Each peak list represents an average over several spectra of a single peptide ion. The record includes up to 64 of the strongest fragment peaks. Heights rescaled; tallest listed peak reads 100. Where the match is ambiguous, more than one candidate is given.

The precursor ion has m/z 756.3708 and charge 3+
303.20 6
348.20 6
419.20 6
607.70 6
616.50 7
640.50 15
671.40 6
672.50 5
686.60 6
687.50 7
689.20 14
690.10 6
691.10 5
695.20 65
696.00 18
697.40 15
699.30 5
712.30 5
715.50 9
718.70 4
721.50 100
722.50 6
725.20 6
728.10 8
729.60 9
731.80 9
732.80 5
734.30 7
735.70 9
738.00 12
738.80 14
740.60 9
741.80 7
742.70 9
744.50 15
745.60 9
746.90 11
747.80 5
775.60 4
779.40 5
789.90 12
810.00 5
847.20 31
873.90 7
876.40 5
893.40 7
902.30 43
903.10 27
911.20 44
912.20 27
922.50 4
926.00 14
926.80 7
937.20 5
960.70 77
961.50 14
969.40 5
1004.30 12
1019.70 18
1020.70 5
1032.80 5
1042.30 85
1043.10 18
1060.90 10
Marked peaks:
779.40: y(6)
640.50: y(10)^2
789.90: y(13)^2
847.20: y(14)^2
911.20: y(15)^2
960.70: y(16)^2
1042.30: y(17)^2
695.20: y(17)^3
348.20: b(3)
873.90: b(15)^2
1004.30: b(17)^2
1060.90: b(18)^2
689.20: b(6) or y(17)-18^3
Call: ALYVQNADIHSEFEEFLNK (99%)
Theoretical neutral mass: 2266.0906 Da
From protein: rRNA methyltransferase 1, mitochondrial (mrm1, O94631)
Residues: 53-71
Residues whose order the peaks leave open: A1-L2, A7-I9, H10-F13, F16-L17

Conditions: The sample was obtained from Schizosaccharomyces pombe. Fragmented by CID. Fragment masses are of low resolution, good to about 0.5 m/z.